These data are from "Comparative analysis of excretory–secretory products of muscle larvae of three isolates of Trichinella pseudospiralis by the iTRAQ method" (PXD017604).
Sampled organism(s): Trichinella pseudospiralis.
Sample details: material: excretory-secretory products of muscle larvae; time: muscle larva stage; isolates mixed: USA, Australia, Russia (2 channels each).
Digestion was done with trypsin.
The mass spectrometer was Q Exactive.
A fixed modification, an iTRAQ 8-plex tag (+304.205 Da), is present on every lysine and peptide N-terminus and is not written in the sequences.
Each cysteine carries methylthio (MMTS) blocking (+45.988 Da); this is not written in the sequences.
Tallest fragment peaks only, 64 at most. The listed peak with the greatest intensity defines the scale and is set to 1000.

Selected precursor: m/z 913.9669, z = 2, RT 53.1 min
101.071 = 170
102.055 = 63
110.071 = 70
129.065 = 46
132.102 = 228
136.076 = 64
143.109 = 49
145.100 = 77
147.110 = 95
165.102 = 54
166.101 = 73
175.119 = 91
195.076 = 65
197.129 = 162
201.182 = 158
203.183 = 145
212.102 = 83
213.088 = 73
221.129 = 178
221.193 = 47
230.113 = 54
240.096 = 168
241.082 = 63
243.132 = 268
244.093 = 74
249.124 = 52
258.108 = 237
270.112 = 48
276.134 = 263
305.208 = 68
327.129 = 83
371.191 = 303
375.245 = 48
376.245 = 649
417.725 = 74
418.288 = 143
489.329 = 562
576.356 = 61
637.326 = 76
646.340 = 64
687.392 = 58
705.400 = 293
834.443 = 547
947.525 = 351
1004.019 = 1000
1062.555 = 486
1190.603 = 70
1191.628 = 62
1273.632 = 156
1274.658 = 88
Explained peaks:
132.102	y(1) +L
637.326	y(5)
376.245	b(1) +A
489.329	b(2) +I
576.356	b(3) +S
705.400	b(4) +E
834.443	b(5) +E
947.525	b(6) +L
1062.555	b(7) +D
1190.603	b(8) +Q
243.132	y(2)-H2O
371.191	y(3)-H2O
687.392	b(4)-H2O
1273.632	b(9)-H2O
212.102	internal-QT-H2O
230.113	internal-QT
240.096	internal-QE-H2O
258.108	internal-QE
276.134	internal-FQ
101.071	Imm-Q
102.055	Imm-E
305.208	whole tag
Top candidate: AISEELDQTFQEL
Posterior probability: 99%
Modified residues: only the fixed ones; Elemental formula: C73[13C]7H127N18[15N]O29; Precursor mass error: -3.3 ppm; Intensity explained: 62%; Backbone bonds with an ion: 9 of 12; Specificity: one end was not made by the enzyme